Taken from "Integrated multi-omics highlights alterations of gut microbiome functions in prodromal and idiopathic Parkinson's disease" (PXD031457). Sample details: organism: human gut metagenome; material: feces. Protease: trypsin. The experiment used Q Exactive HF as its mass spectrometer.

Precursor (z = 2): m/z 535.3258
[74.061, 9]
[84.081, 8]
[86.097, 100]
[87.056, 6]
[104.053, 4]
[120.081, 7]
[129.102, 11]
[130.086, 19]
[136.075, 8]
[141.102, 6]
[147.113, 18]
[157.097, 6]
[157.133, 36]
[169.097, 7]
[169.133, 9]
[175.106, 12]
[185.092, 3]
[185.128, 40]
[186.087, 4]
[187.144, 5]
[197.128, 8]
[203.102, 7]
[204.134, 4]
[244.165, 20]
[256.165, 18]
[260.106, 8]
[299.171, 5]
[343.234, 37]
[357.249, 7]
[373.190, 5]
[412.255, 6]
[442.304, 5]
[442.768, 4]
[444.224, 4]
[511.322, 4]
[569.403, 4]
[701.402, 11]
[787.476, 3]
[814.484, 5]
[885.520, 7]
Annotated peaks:
147.113  y1 +K
343.234  y3 +PV
442.304  y4 +V
701.402  y6 +MQ
814.484  y7 +L
885.520  y8 +A
185.128  b2 +IA
256.165  b3 +A
129.102  y1-H2O
130.086  y1-NH3
157.133  a2
169.133  internal-VP-CO
197.128  internal-VP
260.106  internal-MQ
373.190  internal-LMQ
444.224  internal-ALMQ
84.081  imm. K-NH3
86.097  imm. L/I
104.053  imm. M
Sequence: IAALMQVPVK, probability 0.50; or LAALMQVPVK, probability 0.50
Precursor neutral mass: 1068.637 Da